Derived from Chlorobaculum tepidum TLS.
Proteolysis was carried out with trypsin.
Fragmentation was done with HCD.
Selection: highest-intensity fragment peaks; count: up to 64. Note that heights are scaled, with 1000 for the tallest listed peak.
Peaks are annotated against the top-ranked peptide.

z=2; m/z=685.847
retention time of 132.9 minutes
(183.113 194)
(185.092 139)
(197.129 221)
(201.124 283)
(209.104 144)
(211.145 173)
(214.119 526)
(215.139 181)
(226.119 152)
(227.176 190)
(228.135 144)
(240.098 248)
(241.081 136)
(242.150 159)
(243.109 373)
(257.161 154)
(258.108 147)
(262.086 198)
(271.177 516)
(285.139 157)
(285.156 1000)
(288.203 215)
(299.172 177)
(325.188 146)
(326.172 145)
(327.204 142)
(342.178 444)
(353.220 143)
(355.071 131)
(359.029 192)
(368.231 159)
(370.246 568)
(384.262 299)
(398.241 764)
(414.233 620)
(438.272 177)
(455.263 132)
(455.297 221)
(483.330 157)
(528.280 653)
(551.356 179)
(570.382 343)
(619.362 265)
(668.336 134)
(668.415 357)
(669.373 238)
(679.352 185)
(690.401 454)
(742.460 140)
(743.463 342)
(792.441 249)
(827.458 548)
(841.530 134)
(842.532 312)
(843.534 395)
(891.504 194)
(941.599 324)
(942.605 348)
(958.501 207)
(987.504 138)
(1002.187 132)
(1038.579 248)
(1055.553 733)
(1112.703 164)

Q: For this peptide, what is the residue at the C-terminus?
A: Arginine [R].

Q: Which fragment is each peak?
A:
288.20 → y2 +LR
619.36 → y5 +LSM
690.40 → y6 +A
827.46 → y7 +H
414.23 → y7++
958.50 → y8 +M
1055.55 → y9 +P
528.28 → y9++
271.18 → y2-NH3
326.17 → int(DIP)

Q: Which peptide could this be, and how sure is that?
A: SDIPMHALSMLR - 95%

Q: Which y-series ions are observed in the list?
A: y2, y5, y6, y7, y8 and y9.

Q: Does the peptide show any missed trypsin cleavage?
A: None present.